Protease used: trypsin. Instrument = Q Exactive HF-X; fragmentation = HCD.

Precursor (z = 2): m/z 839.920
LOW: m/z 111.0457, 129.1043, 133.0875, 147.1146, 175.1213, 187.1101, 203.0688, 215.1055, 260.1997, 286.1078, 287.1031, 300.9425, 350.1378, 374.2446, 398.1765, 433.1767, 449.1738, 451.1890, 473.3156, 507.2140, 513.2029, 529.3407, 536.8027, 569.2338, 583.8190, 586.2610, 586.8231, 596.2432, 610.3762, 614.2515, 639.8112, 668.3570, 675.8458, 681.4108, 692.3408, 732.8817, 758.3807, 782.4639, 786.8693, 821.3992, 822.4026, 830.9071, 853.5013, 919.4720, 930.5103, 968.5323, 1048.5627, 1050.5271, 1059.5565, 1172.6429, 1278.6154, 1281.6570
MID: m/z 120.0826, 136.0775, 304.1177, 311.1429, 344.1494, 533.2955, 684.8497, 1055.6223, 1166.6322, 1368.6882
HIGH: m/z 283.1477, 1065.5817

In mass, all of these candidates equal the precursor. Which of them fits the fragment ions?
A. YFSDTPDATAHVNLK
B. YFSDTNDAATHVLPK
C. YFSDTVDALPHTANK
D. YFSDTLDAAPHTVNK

Choice A (YFSDTPDATAHVNLK).

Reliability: near certain
Labelled peaks: 147.1146 y1, 260.1997 y2, 374.2446 y3, 473.3156 y4, 610.3762 y5, 681.4108 y6, 782.4639 y7, 853.5013 y8, 968.5323 y9, 1065.5817 y10, 533.2955 y10^2+, 1166.6322 y11, 583.8190 y11^2+, 1281.6570 y12, 1368.6882 y13, 684.8497 y13^2+, 758.3807 y14^2+, 311.1429 b2, 398.1765 b3, 513.2029 b4, 614.2515 b5, 129.1043 y1-18, 1048.5627 y10-17, 675.8458 y13-18^2+, 596.2432 b5-18, 283.1477 a2, 586.2610 a5, 830.9071 precursor-18^2+, 203.0688 int(SD), 286.1078 int(SDT-18), 304.1177 int(SDT), 350.1378 int(FSD), 451.1890 int(FSDT), 120.0826 imm F, 136.0775 imm Y
Likely co-fragmented peptide: DVEYIEDDKQGVIR (2+), giving 175.1213 y1, 215.1055 b2, 344.1494 b3, 507.2140 b4, 930.5103 y8, 1059.5565 y9, 1172.6429 y10